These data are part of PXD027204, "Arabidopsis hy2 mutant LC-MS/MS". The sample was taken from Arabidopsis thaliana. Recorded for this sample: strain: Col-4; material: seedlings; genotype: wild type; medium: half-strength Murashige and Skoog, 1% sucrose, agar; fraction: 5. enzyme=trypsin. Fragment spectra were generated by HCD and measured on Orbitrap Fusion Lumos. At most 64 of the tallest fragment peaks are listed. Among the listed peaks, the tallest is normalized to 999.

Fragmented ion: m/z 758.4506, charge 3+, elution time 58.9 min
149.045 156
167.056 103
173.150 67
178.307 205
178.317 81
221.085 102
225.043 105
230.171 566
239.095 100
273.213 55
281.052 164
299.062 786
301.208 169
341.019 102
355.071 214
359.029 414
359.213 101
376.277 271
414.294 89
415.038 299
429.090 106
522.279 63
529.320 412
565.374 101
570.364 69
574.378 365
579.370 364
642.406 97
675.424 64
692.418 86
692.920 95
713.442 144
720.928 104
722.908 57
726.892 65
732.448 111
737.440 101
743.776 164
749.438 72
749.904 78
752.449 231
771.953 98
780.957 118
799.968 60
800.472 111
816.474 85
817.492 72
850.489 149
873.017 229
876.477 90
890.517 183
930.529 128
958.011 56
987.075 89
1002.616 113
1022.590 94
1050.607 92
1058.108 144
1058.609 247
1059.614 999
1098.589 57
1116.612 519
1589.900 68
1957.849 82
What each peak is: 376.277 -> y1 +K[+229.1629] | 574.378 -> y3 +PT | 675.424 -> y4 +T | 732.448 -> y5 +G | 890.517 -> y7 +GT | 1116.612 -> y9 +PE | 737.440 -> y10^2 +K[+229.1629] | 780.957 -> y11^2 +S | 816.474 -> y12^2 +A | 873.017 -> y13^2 +L | 930.529 -> y14^2 +D | 987.075 -> y15^2 +L | 301.208 -> b1 +[+229.1629]-A | 414.294 -> b2 +L | 529.320 -> b3 +D | 642.406 -> b4 +L | 713.442 -> b5 +A | 800.472 -> b6 +S | 579.370 -> b7^2 +K[+229.1629] | 692.418 -> b9^2 +PE | 720.928 -> b10^2 +G | 799.968 -> b12^2 +TG | 850.489 -> b13^2 +T | 771.953 -> y11-18^2 | 570.364 -> b7-18^2 | 273.213 -> a1 | 752.449 -> parent-18^3 | 230.171 -> whole tag | 692.920 -> b9^2 M+1
Rank 1: [+229.1629]-ALDLASK[+229.1629]PEGTGTPTK[+229.1629] (very strong)
PTMs: a TMT 6/10/11-plex tag on the N-terminus, a TMT 6/10/11-plex tag on K7 and a TMT 6/10/11-plex tag on K16; Monoisotopic mass: 2272.3247 Da; Error: +2.3 ppm; Bond coverage: 13 of 15; Order taken from the database: P8-E9, P14-T15